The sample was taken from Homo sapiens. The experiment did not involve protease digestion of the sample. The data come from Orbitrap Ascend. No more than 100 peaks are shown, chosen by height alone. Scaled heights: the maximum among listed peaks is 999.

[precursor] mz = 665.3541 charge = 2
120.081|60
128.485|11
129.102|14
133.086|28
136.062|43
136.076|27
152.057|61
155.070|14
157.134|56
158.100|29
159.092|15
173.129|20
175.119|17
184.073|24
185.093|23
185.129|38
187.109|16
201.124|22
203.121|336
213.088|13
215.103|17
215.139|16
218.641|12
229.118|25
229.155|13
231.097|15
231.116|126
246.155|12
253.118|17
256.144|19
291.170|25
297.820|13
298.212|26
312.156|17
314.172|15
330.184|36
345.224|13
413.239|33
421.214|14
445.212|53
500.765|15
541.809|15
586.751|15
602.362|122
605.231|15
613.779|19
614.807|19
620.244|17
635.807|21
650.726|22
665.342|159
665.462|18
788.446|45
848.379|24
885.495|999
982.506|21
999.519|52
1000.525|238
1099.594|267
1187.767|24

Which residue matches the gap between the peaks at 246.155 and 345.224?
Here the gap is 99.069, a match for valine (V) with its residue mass of 99.068.

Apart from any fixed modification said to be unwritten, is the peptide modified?
The answer is no.

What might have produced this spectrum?
MVVDPWGTVVAR
Reliability: 99%

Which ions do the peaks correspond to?
159.092 immonium W
173.129 internal TV-CO
175.119 y1
185.093 internal DP-CO
187.109 internal VD-CO
201.124 internal TV
203.121 a2
213.088 internal DP
215.103 internal VD
231.116 b2
246.155 y2
312.156 internal VDP
314.172 internal VVD
330.184 b3
345.224 y3
445.212 b4
500.765 y9(2+)
602.362 y6
788.446 y7
885.495 y8
982.506 y9-H2O
1000.525 y9
1099.594 y10

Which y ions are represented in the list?
y1, y2, y3, y6, y7, y8, y9 and y10.

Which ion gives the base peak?
m/z 885.495 corresponds to y8, i.e. the last 8 residues (PWGTVVAR), charge 1+.